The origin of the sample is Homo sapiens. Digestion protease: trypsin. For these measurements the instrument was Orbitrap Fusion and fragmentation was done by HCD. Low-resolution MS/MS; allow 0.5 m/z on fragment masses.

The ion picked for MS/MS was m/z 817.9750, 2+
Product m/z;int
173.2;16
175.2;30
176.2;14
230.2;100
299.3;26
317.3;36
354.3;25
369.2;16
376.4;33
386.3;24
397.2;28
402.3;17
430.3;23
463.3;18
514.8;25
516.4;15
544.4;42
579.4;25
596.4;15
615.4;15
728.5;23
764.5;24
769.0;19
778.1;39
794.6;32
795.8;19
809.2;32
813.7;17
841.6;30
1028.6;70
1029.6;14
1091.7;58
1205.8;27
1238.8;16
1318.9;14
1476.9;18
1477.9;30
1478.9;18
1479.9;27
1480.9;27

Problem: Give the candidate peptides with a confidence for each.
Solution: (tmt)-SLNPSLPTPQPVR
Confidence: secure

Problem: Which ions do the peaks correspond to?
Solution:
mz,ion
175.2,y1
317.3,b1
354.3,y3-NH3
402.3,a2
430.3,b2
516.4,a3
544.4,b3
579.4,y5-NH3
596.4,y5
728.5,b5
794.6,y7
809.2,parent-H2O^2
841.6,b6
1091.7,y10
1205.8,y11
1318.9,y12

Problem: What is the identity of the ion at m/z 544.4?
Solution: The ion at m/z 544.4 is b3, corresponding to the first 3 residues (SLN), charge 1+.